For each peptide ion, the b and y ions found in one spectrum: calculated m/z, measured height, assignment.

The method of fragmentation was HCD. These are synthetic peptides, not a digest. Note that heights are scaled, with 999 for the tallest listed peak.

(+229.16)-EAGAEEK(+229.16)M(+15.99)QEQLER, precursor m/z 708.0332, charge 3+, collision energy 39
175.119 999 y1
304.162 69 y2
359.213 344 b1
417.246 69 y3
430.250 138 b2
487.271 86 b3
545.304 224 y4
558.308 155 b4
587.329 362 b7^2
653.853 34 y8^2
660.847 69 b8^2
674.347 86 y5
718.374 52 y9^2
724.876 52 b9^2
789.398 103 b10^2
802.405 86 y6
816.394 138 b6
846.925 17 y12^2
853.427 86 b11^2
882.443 52 y13^2
909.969 52 b12^2
974.490 69 b13^2

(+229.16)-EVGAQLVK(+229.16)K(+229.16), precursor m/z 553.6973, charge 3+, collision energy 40
359.213 529 b1
367.270 110 y2^2
376.276 999 y1
416.805 90 y3^2
458.281 270 b2
473.347 200 y4^2
515.303 230 b3
537.376 90 y5^2
572.895 70 y6^2
586.340 250 b4
601.405 280 y7^2
642.408 160 b8^2
650.939 370 y8^2
714.398 330 b5
733.534 210 y2
827.482 270 b6
832.602 100 y3
926.551 190 b7
945.686 80 y4

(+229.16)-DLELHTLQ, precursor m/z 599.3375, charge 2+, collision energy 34
147.076 465 y1
260.160 151 y2
345.197 174 b1
361.208 35 y3
419.237 918 b5^2
458.281 105 b2
469.761 953 b6^2
498.267 58 y4
526.303 116 b7^2
587.324 674 b3
611.351 23 y5
700.408 999 b4
837.467 163 b5
938.514 35 b6

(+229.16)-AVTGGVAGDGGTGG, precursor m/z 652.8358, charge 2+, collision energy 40
133.061 80 y2
234.108 70 y3
301.207 240 b1
400.276 260 b2
501.323 160 b3
558.345 130 b4
615.366 999 b5
714.435 649 b6
785.472 210 b7
842.493 80 b8
957.520 110 b9
1014.542 30 b10
1071.563 20 b11

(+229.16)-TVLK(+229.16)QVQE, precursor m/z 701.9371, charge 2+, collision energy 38
276.119 30 y2
331.218 500 b1
430.286 460 b2
450.818 360 b4^2
514.847 999 b5^2
543.370 310 b3
564.381 709 b6^2
628.411 519 b7^2
860.504 200 y5
900.628 100 b4
1028.687 70 b5
1072.656 140 y7

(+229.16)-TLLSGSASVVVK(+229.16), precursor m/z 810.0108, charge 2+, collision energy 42
331.218 999 b1
376.276 759 y1
444.302 839 b2
475.344 410 y2
557.386 410 b3
574.413 260 y3
644.418 180 b4
673.481 70 y4
701.440 110 b5
788.472 160 b6
859.509 150 b7
946.541 240 b8
975.604 50 y8
1045.609 80 b9
1062.636 60 y9
1144.677 60 b10
1175.720 30 y10
1243.746 10 b11
1288.804 10 y11

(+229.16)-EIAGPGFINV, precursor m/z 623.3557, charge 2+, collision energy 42
118.086 40 y1
232.129 180 y2
359.213 400 b1
472.297 420 b2
543.334 509 b3
600.355 939 b4
697.408 50 b5
754.430 999 b6
901.498 320 b7
1014.582 10 b8

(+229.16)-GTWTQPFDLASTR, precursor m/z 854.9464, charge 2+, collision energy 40
175.119 370 y1
276.167 90 y2
287.192 230 b1
363.199 80 y3
388.239 360 b2
434.236 100 y4
547.320 999 y5
574.319 300 b3
662.347 60 y6
675.366 290 b4
803.425 400 b5
809.415 20 y7
906.468 200 y8
1034.526 30 y9
1047.546 10 b7
1135.574 60 y10
1162.573 110 b8
1321.654 30 y11
1422.701 10 y12

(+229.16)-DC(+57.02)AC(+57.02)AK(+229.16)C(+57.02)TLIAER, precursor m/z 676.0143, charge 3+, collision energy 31
175.119 889 y1
304.162 40 y2
345.197 240 b1
375.199 90 y3
488.283 40 y4
505.228 70 b2
576.265 70 b3
582.799 260 b6^2
601.367 60 y5
610.355 60 y8^2
645.874 110 y9^2
662.814 150 b7^2
702.414 80 y6
713.338 310 b8^2
725.889 100 y10^2
736.296 50 b4
761.408 200 y11^2
769.880 679 b9^2
826.422 619 b10^2
841.423 380 y12^2
861.941 390 b11^2
862.445 330 y7
926.462 999 b12^2

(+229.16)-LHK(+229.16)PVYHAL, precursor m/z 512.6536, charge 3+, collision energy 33
132.102 50 y1
203.139 60 y2
340.198 80 y3
343.254 20 b1
419.289 220 b3^2
467.816 20 b4^2
480.313 20 b2
503.261 30 y4
517.350 400 b5^2
597.353 10 y8^2
598.881 999 b6^2
667.411 130 b7^2
699.382 20 y6

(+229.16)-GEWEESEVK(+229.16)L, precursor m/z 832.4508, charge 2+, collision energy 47
287.192 430 b1
416.234 999 b2
489.360 210 y2
588.428 90 y3
602.314 250 b3
717.471 20 y4
731.356 290 b4
804.503 40 y5
860.399 220 b5
933.545 20 y6
947.431 140 b6
1076.473 130 b7
1175.542 10 b8

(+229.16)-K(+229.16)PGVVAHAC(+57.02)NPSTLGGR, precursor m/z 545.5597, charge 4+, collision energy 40
175.119 150 y1
232.140 10 y2
289.162 90 y3
294.218 60 b1^2
344.193 30 y7^2
371.255 30 b3^2
383.250 150 b7^3
402.246 60 y4
406.929 50 b8^3
420.789 250 b4^2
460.272 30 b9^3
470.323 539 b5^2
498.287 40 b10^3
503.294 110 y5
505.842 999 b6^2
574.371 120 b7^2
585.278 10 y11^2
587.428 80 b1
590.326 150 y6
609.890 60 b8^2
687.378 380 y7
746.927 10 b10^2
801.421 110 y8
840.571 30 b4
939.639 40 b5
961.452 100 y9
1010.676 90 b6
1032.489 70 y10
1240.585 10 y12

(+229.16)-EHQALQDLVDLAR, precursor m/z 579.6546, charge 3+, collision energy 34
175.119 60 y1
246.156 20 y2
248.639 30 b2^2
312.669 829 b3^2
348.187 999 b4^2
359.240 170 y3
404.729 160 b5^2
468.759 80 b6^2
474.267 170 y4
496.272 310 b2
526.272 310 b7^2
573.336 200 y5
582.814 20 b8^2
624.330 90 b3
686.420 170 y6
689.862 10 b10^2
695.367 130 b4
801.446 260 y7
808.451 70 b5
929.505 190 y8
1042.589 80 y9
1051.537 10 b7
1113.626 40 y10

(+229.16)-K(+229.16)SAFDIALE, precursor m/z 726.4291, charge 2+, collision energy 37
148.060 20 y1
261.145 30 y2
446.786 20 b4^2
504.300 999 b5^2
560.842 220 b6^2
587.428 10 b1
596.361 230 b7^2
652.903 20 b8^2
1007.593 70 b5
1120.677 20 b6
1191.714 10 b7